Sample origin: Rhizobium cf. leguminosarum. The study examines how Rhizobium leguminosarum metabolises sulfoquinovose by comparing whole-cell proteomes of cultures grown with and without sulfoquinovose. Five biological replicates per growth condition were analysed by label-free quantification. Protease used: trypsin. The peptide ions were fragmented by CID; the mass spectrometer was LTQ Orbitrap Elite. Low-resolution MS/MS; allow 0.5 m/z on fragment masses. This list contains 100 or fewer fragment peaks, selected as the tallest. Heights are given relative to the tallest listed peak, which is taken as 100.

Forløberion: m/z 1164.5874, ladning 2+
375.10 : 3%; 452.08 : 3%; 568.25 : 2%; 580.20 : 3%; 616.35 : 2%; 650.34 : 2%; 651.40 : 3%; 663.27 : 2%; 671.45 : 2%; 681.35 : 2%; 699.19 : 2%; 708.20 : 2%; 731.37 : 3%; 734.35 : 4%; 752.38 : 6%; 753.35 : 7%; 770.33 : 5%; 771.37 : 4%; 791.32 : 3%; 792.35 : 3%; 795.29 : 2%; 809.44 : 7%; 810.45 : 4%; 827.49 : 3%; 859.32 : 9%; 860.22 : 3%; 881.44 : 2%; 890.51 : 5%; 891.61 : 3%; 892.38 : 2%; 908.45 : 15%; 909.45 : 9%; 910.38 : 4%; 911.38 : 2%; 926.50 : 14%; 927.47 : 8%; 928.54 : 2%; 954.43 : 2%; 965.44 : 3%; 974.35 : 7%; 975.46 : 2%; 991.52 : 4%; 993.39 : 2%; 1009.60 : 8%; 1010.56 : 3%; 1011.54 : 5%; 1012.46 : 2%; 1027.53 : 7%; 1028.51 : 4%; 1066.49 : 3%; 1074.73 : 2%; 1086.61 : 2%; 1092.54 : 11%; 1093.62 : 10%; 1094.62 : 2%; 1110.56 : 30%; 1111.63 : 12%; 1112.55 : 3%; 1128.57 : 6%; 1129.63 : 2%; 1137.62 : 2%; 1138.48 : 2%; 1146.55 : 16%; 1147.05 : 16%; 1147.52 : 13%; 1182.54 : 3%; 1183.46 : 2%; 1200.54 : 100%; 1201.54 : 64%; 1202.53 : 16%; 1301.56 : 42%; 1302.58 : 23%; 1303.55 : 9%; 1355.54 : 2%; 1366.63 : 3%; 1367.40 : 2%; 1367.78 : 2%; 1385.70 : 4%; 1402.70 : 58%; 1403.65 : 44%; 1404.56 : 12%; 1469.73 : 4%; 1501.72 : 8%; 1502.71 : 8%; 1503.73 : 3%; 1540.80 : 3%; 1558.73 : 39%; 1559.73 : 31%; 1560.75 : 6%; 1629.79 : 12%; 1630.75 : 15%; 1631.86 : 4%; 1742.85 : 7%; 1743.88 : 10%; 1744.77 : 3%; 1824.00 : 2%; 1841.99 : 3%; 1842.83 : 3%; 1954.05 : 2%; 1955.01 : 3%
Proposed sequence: TTVNAVLAGVTTPEDGADQIEAR
How sure: almost certain, 99%
Chemical formula: C97H162N28O38
Calculated monoisotopic mass: 2327.1605 Da
Precursor error: -0.1 ppm
Backbone bonds with an ion: 13 of 22
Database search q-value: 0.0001
Precursor neutral mass: 2327.160 Da
Residues the ladder does not order: T1-A5, P13-E14, G16-A17, Q19-I20, E21-R23
Fragment annotation: 375.10 = y3 | 616.35 = y5 | 731.37 = y6 | 859.32 = y8 | 974.35 = y9 | 1200.54 = y11 | 1301.56 = y12 | 651.40 = y12^2+ | 1402.70 = y13 | 1501.72 = y14 | 1558.73 = y15 | 1629.79 = y16 | 1742.85 = y17 | 1841.99 = y18 | 770.33 = b8 | 827.49 = b9 | 926.50 = b10 | 1027.53 = b11 | 1128.57 = b12 | 1469.73 = b15 | 1954.05 = b20 | 1182.54 = y11-H2O | 1385.70 = y13-NH3 | 1540.80 = y15-H2O | 568.25 = b6-H2O | 681.35 = b7-H2O | 752.38 = b8-H2O | 753.35 = b8-NH3 | 809.44 = b9-H2O | 908.45 = b10-H2O | 1009.60 = b11-H2O | 1110.56 = b12-H2O | 671.45 = a7 | 860.22 = y8 13C | 927.47 = b10 13C | 975.46 = y9 13C | 1028.51 = b11 13C | 1129.63 = b12 13C | 1201.54 = y11 13C | 1302.58 = y12 13C | 1403.65 = y13 13C | 1502.71 = y14 13C | 1559.73 = y15 13C | 1630.75 = y16 13C | 1842.83 = y18 13C | 1955.01 = b20 13C